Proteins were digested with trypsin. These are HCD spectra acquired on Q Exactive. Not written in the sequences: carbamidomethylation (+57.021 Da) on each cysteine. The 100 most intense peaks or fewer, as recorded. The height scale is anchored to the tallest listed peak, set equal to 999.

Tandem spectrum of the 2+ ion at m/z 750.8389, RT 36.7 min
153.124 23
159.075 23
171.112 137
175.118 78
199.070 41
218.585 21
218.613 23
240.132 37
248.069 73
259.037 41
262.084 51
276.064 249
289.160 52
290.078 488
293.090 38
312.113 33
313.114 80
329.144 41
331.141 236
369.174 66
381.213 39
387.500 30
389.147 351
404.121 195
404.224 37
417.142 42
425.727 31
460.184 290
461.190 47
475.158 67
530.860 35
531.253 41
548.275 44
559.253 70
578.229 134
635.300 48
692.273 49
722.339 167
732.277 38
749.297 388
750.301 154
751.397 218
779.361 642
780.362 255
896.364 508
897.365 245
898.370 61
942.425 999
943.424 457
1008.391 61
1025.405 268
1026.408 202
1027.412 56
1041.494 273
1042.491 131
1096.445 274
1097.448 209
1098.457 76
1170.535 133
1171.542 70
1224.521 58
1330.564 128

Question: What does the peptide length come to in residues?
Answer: 14 residues in total.

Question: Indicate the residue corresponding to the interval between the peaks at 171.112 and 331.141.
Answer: Gap: 160.029 | Match: cysteine (C) with carbamidomethylation | Residue mass: 160.031

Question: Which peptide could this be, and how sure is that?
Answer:
- AVCEVYGSSTGNTR, high, 99%

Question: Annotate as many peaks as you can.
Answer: int(TG) = 159.08, b2+ = 171.11, y1+ = 175.12, int(CE-CO) = 262.08, int(CE) = 290.08, b3+ = 331.14, int(VCE) = 389.15, b4+ = 460.18, b4+ isotope = 461.19, y5-NH3+ = 531.25, y5+ = 548.28, b5+ = 559.25, y7+ = 722.34, y8+ = 779.36, y8+ isotope = 780.36, y9+ = 942.43, y9+ isotope = 943.42, y10+ = 1041.49, y10+ isotope = 1042.49, y11+ = 1170.54, y11+ isotope = 1171.54, y12+ = 1330.56

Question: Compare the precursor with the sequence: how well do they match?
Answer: Calc. m/z 750.8410, error -2.8 ppm.

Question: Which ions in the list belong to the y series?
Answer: y1, y5, y7, y8, y9, y10, y11 and y12.

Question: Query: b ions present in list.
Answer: b2, b3, b4 and b5.

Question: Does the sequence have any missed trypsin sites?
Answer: Count: 0.